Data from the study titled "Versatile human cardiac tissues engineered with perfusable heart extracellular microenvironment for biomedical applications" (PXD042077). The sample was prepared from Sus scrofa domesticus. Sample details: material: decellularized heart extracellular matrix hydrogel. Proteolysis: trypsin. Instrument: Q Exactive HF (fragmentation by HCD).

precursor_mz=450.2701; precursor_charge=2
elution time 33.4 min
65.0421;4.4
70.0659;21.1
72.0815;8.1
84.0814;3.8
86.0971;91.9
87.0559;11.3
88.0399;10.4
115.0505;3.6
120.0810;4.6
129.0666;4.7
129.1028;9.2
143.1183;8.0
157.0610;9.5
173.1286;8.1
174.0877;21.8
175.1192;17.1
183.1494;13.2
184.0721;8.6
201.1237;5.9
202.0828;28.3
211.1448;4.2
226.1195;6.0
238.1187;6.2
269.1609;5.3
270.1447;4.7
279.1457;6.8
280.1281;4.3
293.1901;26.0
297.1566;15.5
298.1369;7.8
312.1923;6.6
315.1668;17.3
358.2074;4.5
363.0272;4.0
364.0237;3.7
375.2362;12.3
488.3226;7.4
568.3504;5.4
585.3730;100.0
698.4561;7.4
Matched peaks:
175.1192 → y1 +R
375.2362 → y3 +TV
488.3226 → y4 +I
585.3730 → y5 +P
293.1901 → y5^2+
698.4561 → y6 +L
202.0828 → b2 +NS
315.1668 → b3 +L
358.2074 → y3-NH3
568.3504 → y5-NH3
184.0721 → b2-H2O
297.1566 → b3-H2O
298.1369 → b3-NH3
87.0559 → a1
174.0877 → a2
173.1286 → internal-SL-CO
183.1494 → internal-LP-CO
201.1237 → internal-SL
211.1448 → internal-LP
312.1923 → internal-PIT
70.0659 → imm P
72.0815 → imm V
86.0971 → imm L/I
Leading candidate: NSLPITVR (prob. 0.99)
PTMs: none; Chemical formula: C39H70N12O12; Precursor mass error: +2.3 ppm; Residues whose order the peaks leave open: N1-S2, T6-V7